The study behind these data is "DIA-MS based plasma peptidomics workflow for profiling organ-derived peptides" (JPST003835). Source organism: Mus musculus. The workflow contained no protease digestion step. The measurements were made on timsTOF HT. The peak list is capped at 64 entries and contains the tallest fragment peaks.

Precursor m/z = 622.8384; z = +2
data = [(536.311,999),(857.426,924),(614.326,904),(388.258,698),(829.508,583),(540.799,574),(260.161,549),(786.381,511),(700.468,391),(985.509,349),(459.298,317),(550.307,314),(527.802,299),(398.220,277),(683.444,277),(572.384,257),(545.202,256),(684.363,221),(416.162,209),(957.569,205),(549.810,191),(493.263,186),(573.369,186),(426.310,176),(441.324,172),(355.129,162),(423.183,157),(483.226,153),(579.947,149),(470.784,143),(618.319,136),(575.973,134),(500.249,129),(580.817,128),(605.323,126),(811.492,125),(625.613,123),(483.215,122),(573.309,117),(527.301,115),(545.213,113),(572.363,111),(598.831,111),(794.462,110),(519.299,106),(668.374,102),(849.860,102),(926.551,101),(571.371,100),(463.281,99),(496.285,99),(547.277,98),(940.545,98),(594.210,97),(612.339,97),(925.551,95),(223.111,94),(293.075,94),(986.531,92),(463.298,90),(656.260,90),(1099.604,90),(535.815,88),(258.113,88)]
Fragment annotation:
260.161	y2 +LQ
388.258	y3 +K
459.298	y4 +A
572.384	y5 +L
700.468	y6 +K
829.508	y7 +E
957.569	y8 +Q
536.311	y9 2+ +N
416.162	b3 +(ac)-MNQ
545.202	b4 +E
786.381	b6 +KL
857.426	b7 +A
985.509	b8 +K
493.263	b8 2+
549.810	b9 2+ +L
683.444	y6-NH3
811.492	y7-H2O
940.545	y8-NH3
470.784	y8-NH3 2+
527.301	y9-H2O 2+
527.802	y9-NH3 2+
656.260	b5-NH3
540.799	b9-H2O 2+
614.326	precursor-NH3 2+
426.310	int(LAKL)
500.249	int(NQEK)
Leading candidate: (ac)-MNQEKLAKLQ
Conf.: firm
Modified residues: acetylation on the N-terminus; Molecular formula: C53H93N15O17S; Calculated mass: 1243.6595 Da; Bonds covered: 9 of 9; Neutral mass: 1243.662 Da; Order taken from the database: none